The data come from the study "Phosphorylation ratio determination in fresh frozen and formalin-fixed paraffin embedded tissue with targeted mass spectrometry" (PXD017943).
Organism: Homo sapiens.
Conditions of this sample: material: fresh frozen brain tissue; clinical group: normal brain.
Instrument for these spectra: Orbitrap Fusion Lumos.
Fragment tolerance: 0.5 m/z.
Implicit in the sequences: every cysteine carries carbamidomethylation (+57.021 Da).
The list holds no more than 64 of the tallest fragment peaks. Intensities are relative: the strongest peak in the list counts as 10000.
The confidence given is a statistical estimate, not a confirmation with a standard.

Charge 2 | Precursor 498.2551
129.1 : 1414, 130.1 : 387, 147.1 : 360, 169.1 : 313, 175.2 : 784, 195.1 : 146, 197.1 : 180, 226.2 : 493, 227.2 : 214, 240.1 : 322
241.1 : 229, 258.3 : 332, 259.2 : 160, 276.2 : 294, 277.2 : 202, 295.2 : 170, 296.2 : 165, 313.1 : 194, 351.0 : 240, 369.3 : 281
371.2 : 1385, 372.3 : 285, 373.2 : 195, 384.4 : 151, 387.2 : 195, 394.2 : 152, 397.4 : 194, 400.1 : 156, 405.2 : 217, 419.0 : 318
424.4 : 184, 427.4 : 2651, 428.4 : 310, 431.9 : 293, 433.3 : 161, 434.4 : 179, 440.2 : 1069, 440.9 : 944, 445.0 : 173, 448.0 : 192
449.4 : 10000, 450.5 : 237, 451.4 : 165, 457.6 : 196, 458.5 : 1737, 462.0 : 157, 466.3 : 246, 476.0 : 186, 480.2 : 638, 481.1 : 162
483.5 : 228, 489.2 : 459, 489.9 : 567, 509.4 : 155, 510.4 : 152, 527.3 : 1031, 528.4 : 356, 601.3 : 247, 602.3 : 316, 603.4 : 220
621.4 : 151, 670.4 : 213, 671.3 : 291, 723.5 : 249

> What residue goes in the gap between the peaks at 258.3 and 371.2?
The difference is 112.9, which corresponds to leucine or isoleucine (L/I), residue mass 113.1.

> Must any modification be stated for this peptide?
Yep: phosphorylation on T6.

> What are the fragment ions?
129.1 = b2, 175.2 = y1, 240.1 = b3-H2O, 258.3 = b3, 371.2 = b4, 372.3 = b4 isotope, 449.4 = precursor-H3PO4++, 466.3 = b5-H2O, 527.3 = y4-H3PO4, 528.4 = y4-H3PO4 isotope, 723.5 = b7-H3PO4

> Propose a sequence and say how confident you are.
#1 AGEILT[Phospho]RR [95%]

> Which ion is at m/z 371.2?
The annotation at m/z 371.2 is b4, which stands for the first 4 residues (AGEI), charge 1+.

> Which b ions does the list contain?
b2, b3 and b4.

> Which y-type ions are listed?
y1.